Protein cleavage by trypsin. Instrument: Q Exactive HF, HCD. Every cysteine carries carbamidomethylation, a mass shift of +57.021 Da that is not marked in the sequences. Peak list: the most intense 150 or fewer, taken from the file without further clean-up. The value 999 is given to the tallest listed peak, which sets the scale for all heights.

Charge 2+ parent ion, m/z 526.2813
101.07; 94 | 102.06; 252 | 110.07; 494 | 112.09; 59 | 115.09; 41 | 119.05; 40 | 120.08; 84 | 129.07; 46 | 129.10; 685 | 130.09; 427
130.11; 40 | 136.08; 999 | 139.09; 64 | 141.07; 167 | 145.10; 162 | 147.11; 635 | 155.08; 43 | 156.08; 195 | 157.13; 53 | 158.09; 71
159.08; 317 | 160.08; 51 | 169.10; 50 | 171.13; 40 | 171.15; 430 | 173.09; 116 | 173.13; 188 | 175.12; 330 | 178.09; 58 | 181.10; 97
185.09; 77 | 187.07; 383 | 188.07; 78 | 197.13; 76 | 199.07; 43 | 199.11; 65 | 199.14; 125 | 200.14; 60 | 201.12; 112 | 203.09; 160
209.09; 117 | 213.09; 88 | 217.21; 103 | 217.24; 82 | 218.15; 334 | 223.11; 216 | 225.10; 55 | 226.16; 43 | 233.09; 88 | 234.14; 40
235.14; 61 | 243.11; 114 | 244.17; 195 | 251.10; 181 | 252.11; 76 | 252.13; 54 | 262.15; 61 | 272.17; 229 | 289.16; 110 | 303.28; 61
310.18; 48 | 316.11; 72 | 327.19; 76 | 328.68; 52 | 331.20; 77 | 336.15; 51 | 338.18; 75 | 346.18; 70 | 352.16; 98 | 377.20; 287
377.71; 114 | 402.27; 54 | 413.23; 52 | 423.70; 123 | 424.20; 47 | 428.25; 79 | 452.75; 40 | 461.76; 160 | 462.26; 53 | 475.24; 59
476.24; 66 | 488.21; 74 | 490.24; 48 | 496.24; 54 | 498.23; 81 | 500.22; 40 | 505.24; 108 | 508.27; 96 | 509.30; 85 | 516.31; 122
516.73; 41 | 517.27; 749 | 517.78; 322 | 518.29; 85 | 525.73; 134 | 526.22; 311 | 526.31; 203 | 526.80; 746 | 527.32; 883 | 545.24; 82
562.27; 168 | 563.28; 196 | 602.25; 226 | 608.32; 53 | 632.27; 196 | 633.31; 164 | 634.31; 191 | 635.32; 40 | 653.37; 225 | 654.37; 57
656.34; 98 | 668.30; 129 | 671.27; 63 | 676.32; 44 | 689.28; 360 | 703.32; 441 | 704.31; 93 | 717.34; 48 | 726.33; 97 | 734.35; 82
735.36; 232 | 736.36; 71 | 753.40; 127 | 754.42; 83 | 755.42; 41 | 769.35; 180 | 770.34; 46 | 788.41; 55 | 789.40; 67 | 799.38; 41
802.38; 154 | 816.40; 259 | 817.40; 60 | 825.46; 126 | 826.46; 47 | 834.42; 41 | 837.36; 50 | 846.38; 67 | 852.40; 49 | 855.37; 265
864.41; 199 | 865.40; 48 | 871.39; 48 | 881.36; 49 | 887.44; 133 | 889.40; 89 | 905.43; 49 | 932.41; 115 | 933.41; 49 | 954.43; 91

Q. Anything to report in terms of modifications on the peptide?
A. Negative.

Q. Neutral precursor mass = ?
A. 1050.548 Da, found by subtracting 1.00728 from the m/z and multiplying the difference by 2.

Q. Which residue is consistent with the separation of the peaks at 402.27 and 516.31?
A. The match is asparagine (N): gap 114.04, residue mass 114.04.

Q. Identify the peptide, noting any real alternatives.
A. EPATHNALAK
Est. probability: 99%

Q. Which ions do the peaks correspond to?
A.
ion	m/z
precursor-H2O++	517.27
y1-H2O	129.10
y1	147.11
imm(H)	110.07
b7-H2O	703.32
y1-NH3	130.09
y2	218.15
precursor-H2O++ isotope	517.78
b8-H2O	816.40
a1	102.06
y6	653.37
b6-H2O	632.27
y9++	461.76
b9-H2O	887.44
y8	825.46
y5	516.31
b2-H2O	209.09
y7++	377.71
y2-NH3	201.12
b7-H2O++	352.16
b7-H2O isotope	704.31
y7	754.42
y6++	327.19
a2	199.11
b8-H2O isotope	817.40
y2-H2O	200.14
y4	402.27
y9++ isotope	462.26
y8++	413.23
y8 isotope	826.46
y7 isotope	755.42
b8	834.42
y9-H2O++	452.75
y1-H2O isotope	130.11

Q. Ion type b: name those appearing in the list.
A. b8.

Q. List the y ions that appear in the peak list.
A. y1, y2, y4, y5, y6, y7, y8 and y9.

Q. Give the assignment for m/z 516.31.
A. Ion y5 is the peak at m/z 516.31: the last 5 residues (NALAK), charge 1+.

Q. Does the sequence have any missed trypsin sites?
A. Zero.